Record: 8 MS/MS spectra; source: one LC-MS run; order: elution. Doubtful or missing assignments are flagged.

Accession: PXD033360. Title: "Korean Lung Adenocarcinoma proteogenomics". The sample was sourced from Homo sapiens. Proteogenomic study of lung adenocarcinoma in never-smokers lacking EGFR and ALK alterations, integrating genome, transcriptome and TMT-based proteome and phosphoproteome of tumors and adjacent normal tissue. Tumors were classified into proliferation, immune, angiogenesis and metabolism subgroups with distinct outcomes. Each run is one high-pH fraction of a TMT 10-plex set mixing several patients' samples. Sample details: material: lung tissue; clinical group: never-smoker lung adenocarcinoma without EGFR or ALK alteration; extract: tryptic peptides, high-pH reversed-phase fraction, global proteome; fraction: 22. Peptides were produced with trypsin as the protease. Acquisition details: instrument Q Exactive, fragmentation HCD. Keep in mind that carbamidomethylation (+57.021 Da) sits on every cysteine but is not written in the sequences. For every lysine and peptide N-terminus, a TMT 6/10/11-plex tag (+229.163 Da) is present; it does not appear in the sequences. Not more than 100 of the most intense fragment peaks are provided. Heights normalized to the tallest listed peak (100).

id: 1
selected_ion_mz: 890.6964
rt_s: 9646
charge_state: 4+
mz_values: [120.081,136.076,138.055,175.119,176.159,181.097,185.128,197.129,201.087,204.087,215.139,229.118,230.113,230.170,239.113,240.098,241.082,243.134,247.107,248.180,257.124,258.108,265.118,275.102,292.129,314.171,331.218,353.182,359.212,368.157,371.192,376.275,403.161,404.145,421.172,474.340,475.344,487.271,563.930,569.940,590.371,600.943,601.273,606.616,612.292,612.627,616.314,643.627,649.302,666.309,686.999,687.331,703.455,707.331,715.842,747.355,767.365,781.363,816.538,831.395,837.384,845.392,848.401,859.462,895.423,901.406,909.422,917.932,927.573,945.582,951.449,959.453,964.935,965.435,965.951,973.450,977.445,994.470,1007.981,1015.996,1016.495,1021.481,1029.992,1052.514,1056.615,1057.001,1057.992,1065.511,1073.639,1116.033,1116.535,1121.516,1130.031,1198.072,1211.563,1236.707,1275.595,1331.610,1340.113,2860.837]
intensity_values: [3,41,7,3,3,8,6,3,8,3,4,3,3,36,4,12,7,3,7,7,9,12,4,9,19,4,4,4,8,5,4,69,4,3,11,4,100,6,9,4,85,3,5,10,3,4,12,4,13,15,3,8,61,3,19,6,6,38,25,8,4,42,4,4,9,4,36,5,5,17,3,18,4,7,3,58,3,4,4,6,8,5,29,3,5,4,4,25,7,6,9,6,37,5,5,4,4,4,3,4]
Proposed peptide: EQEMTEMRDVM[Oxidation]QQQLAEYQELLDVK with an M+1 precursor
Estimated confidence: 65%
Lower-ranked matches: EQEMTEM[Oxidation]RDVMQQQLAEYQELLDVK with an M+1 precursor [35%]
Taxon: Homo sapiens
Interpreted peaks (best match): y1 +K 376.275, y2 +V 475.344, y3 +D 590.371, y4 +L 703.455, y5 +L 816.538, y6 +E 945.582, y7 +Q 1073.639, y8 +Y 1236.707, b1 +E 359.212, b2 +Q 487.271, b3 +E 616.314, b4 +M 747.355, b5 +T 848.401, b6 +E 977.445, y6-H2O 927.573, y7-NH3 1056.615, a1 331.218, int(LAE) 314.171, int(QEL-H2O) 353.182, int(QEL) 371.192, int(EYQ-H2O) 403.161, int(EYQ) 421.172, immonium Y 136.076, intact tag 230.170

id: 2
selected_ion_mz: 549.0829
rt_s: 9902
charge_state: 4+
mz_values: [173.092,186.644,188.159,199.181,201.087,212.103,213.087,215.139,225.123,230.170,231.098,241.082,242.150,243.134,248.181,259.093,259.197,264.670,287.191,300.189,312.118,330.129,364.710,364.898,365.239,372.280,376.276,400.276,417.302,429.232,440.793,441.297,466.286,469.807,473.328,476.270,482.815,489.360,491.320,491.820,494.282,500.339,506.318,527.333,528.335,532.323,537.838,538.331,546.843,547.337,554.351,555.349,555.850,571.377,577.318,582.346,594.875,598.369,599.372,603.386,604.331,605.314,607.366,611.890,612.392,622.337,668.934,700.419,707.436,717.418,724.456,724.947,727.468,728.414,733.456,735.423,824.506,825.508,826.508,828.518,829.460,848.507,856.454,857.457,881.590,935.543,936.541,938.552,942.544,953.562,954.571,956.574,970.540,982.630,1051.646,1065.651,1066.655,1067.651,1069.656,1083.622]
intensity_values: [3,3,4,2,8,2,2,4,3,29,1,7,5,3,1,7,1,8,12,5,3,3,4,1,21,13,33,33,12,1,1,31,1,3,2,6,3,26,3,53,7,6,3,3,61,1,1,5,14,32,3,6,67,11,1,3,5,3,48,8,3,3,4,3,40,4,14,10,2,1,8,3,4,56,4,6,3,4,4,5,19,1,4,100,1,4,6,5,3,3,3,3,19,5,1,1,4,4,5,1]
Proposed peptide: ELLLGLLELIEEPS[Dehydrated]GK
Estimated confidence: 40%
Lower-ranked matches: none in contention
Interpreted peaks: y1 +K 376.276, y4 +PS[Dehydrated]G 599.372, y4^2 300.189, y5 +E 728.414, y5^2 364.710, y6 +E 857.457, y6^2 429.232, y7 +I 970.540, y8 +L 1083.622, y4-NH3 582.346, intact tag 230.170

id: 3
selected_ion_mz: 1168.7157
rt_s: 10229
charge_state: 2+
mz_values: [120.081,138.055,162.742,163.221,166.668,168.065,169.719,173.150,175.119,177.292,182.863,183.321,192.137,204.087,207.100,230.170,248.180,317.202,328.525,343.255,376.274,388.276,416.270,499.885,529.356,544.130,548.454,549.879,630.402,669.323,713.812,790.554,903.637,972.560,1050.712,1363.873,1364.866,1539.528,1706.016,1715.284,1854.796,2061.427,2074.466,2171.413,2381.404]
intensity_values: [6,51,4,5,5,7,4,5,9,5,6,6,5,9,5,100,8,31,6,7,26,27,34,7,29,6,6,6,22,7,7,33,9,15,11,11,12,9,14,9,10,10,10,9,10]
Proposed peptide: SVLTGGLDALEFIGKK with an M+1 precursor
Estimated confidence: 99%
Lower-ranked matches: none in contention
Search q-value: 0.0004 | Taxon: Homo sapiens
Interpreted peaks: y1 +K 376.274, y3 +GK 790.554, y4 +I 903.637, y5 +F 1050.712, y8 +ALE 1363.873, y12 1706.016, b1 +S 317.202, b2 +V 416.270, b3 +L 529.356, b4 +T 630.402, b8 972.560, a2 388.276, immonium F 120.081, intact tag 230.170, y8+i 1364.866

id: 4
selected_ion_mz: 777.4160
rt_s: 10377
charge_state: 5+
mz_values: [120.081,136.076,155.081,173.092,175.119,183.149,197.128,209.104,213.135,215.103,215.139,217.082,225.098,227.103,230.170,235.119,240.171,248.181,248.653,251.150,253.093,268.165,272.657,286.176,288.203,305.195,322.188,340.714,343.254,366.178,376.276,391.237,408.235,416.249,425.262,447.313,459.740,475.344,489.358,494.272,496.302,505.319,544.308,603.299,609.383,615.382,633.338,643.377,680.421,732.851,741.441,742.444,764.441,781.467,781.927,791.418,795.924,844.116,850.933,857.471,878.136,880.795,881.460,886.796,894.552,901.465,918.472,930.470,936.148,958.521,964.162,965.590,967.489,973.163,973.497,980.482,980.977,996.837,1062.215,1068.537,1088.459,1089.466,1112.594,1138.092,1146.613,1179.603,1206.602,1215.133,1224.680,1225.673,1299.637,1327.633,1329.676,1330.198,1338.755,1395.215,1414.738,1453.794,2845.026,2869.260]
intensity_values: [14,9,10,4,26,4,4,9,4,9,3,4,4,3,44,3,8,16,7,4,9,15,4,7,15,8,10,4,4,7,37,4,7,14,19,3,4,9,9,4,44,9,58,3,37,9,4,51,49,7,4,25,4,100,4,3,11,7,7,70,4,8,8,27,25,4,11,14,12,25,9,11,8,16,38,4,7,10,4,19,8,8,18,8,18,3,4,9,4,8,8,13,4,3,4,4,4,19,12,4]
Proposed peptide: WQVVDTPGILDHPLEDRNTIEMQAITALAHLR with an M+1 precursor
Estimated confidence: 99%
Lower-ranked matches: none in contention
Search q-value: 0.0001 | Taxon: Homo sapiens
Interpreted peaks: y1 +R 175.119, y2 +L 288.203, y3 +H 425.262, y3^2 213.135, y4 +A 496.302, y4^2 248.653, y5 +L 609.383, y5^2 305.195, y6 +A 680.421, y6^2 340.714, y7 +T 781.467, y7^2 391.237, y8 +I 894.552, y9 +A 965.590, y11 +MQ 1224.680, y20^2 1146.613, y21^2 +H 1215.133, b1 +W 416.249, b2 +Q 544.308, b3 +V 643.377, b4 +V 742.444, b5 +D 857.471, b6 +T 958.521, b8 +PG 1112.594, b9 +I 1225.673, b10 +L 1338.755, b11 +D 1453.794, b12^2 +H 795.924, b21^3 886.796, b22^2 +M 1395.215, b22^3 930.470, b23^3 +Q 973.163, b24^3 +A 996.837, y3-NH3 408.235, y7-NH3 764.441, y20-NH3^2 1138.092, a3 615.382, int(PG) 155.081, int(TA) 173.092, int(TI-H2O) 197.128, int(AH) 209.104, int(VD) 215.103, int(TI) 215.139, int(DT) 217.082, int(DH-CO) 225.098, int(HP) 235.119, int(HL) 251.150, int(DH) 253.093, int(PGI) 268.165, int(AIT) 286.176, int(LAH) 322.188, int(LDH) 366.178, int(PGILDH) 633.338, intact tag 230.170, b23^3+i 973.497

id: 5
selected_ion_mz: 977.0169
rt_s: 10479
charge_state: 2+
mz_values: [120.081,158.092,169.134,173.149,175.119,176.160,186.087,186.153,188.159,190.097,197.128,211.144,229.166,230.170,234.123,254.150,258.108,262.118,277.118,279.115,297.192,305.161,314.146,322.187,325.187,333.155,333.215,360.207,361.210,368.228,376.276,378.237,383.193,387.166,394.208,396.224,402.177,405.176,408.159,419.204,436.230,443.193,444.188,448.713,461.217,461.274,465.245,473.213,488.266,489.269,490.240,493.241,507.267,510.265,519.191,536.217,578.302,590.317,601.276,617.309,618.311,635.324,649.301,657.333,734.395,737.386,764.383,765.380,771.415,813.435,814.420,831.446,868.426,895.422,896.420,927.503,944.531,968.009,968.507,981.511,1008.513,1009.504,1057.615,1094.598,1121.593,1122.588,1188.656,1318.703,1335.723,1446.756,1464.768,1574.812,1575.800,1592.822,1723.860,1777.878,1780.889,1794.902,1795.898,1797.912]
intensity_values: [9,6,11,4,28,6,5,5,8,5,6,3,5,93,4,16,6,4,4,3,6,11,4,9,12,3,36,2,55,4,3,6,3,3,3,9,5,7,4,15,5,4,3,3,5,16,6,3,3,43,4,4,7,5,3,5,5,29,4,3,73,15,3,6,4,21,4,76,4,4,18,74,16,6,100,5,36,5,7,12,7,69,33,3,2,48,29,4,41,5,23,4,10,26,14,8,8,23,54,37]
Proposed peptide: MQEFMILPVGAANFR
Estimated confidence: 99%
Lower-ranked matches: none in contention
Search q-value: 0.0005 | Taxon: Homo sapiens | Specificity: one end was not made by the enzyme
Interpreted peaks: y1 +R 175.119, y2 +F 322.187, y3 +N 436.230, y4 +A 507.267, y5 +A 578.302, y6 +G 635.324, y7 +V 734.395, y8 +P 831.446, y9 +L 944.531, y10 +I 1057.615, y11 +M 1188.656, y12 +F 1335.723, y13 +E 1464.768, y14 +Q 1592.822, b1 +M 361.210, b2 +Q 489.269, b3 +E 618.311, b4 +F 765.380, b5 +M 896.420, b6 +I 1009.504, b7 +L 1122.588, b9 +PV 1318.703, b11 +GA 1446.756, y1-NH3 158.092, y2-NH3 305.161, y3-NH3 419.204, y4-NH3 490.240, y8-NH3 814.420, y9-NH3 927.503, y14-H2O 1574.812, y14-NH3 1575.800, a1 333.215, a2 461.274, a3 590.317, a4 737.386, a5 868.426, a6 981.511, a7 1094.598, precursor-H2O^2 968.009, precursor-NH3^2 968.507, int(PV-CO) 169.134, int(AN) 186.087, int(PV) 197.128, int(LP) 211.144, int(NF-CO) 234.123, int(PVG) 254.150, int(QE) 258.108, int(NF) 262.118, int(EF) 277.118, int(FM) 279.115, int(GAAN) 314.146, int(PVGA) 325.187, int(ANF) 333.155, int(QEF-H2O) 387.166, int(PVGAA) 396.224, int(QEF) 405.176, int(EFM) 408.159, int(PVGAAN) 510.265, int(QEFM) 536.217, immonium F 120.081, intact tag 230.170

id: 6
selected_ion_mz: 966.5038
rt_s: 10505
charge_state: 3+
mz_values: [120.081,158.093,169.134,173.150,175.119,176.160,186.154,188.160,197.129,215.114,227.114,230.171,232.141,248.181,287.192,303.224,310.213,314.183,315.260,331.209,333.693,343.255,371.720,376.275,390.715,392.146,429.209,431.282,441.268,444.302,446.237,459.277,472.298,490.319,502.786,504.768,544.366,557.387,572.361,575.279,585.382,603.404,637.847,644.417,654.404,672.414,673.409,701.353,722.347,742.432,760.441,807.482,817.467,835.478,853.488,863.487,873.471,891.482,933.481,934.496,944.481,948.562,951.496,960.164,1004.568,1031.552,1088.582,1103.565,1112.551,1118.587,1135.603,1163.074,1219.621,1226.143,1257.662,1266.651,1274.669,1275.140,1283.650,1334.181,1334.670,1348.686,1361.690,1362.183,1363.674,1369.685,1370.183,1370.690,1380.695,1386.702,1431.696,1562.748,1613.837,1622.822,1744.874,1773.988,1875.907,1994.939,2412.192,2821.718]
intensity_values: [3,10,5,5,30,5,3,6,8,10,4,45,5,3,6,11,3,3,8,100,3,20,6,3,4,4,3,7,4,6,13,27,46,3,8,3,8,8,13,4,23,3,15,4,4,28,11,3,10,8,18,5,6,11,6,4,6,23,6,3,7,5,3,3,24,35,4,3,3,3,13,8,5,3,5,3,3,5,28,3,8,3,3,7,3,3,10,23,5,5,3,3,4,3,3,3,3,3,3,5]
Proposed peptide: TQLTSMLMMNLESRPVIFEDVGR with an M+1 precursor
Estimated confidence: 99%
Lower-ranked matches: none in contention
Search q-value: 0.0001 | Taxon: Homo sapiens
Interpreted peaks: y1 +R 175.119, y2 +G 232.141, y3 +V 331.209, y4 +D 446.237, y5 +E 575.279, y6 +F 722.347, y8 +VI 934.496, y9 +P 1031.552, y11^2 +SR 637.847, y19^2 1112.551, y20^2 +T 1163.074, y21^2 +L 1219.621, b2 +TQ 459.277, b3 +L 572.361, b4 +T 673.409, b5 +S 760.441, b6 +M 891.482, b7 +L 1004.568, b8 +M 1135.603, b9 +M 1266.651, b10 +N 1380.695, b12 +LE 1622.822, b14^2 +SR 933.481, b19^2 1226.143, b20^2 +D 1283.650, b22^2 +VG 1361.690, y1-NH3 158.093, y2-NH3 215.114, y3-NH3 314.183, y4-NH3 429.209, y11-NH3 1257.662, y12-NH3 1386.702, y14-NH3 1613.837, y15-NH3 1744.874, y16-NH3 1875.907, b2-H2O 441.268, b5-H2O 742.432, b6-H2O 873.471, b8-NH3 1118.587, b10-NH3 1363.674, b20-NH3^2 1275.140, a1 303.224, a2 431.282, a3 544.366, a6 863.487, precursor-H2O^3 960.164, int(PV-CO) 169.134, int(PV) 197.129, int(PVI) 310.213, int(FED) 392.146, int(PVIFED) 701.353, immonium F 120.081, intact tag 230.171, b22^2+i 1362.183

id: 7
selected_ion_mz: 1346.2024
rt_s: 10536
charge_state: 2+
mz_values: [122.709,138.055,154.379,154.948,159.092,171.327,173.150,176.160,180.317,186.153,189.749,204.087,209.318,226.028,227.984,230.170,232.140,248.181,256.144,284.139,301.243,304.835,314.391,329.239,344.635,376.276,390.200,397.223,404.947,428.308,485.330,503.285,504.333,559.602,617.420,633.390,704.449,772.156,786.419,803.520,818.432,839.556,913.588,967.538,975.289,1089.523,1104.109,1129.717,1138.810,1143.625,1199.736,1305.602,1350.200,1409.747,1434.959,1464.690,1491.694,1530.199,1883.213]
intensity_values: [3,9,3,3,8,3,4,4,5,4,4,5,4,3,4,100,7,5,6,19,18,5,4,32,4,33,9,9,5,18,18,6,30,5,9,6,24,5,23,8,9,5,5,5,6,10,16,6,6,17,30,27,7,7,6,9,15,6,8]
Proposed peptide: VVGGEDSTDSEWPWIVSIQK with an M+1 precursor
Estimated confidence: 99%
Lower-ranked matches: none in contention
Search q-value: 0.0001 | Taxon: Homo sapiens
Interpreted peaks: y1 +K 376.276, y2 +Q 504.333, y3 +I 617.420, y4 +S 704.449, y5 +V 803.520, y8 +PWI 1199.736, b1 +V 329.239, b2 +V 428.308, b3 +G 485.330, b6 +GED 786.419, b9 +STD 1089.523, b11 +SE 1305.602, b12 +W 1491.694, a1 301.243, int(WP-CO) 256.144, int(WP) 284.139, int(PWI) 397.223, immonium W 159.092, intact tag 230.170

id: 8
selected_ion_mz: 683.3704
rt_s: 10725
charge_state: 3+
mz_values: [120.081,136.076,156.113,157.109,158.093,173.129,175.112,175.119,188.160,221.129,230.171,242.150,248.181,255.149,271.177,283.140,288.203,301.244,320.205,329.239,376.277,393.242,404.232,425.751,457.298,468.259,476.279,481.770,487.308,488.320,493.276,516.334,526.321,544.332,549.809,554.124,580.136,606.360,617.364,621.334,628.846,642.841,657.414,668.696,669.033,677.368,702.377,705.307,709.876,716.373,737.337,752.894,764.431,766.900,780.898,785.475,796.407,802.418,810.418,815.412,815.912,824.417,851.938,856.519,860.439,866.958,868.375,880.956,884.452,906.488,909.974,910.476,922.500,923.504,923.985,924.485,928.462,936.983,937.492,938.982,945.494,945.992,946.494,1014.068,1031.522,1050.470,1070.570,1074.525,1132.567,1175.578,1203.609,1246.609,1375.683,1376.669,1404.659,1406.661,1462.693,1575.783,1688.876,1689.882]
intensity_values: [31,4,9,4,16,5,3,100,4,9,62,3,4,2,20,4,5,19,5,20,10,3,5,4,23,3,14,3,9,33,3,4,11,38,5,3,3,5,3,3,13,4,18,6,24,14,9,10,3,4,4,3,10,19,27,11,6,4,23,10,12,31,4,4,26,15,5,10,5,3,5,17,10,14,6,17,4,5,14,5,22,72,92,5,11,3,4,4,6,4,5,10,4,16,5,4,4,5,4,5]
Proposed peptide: none found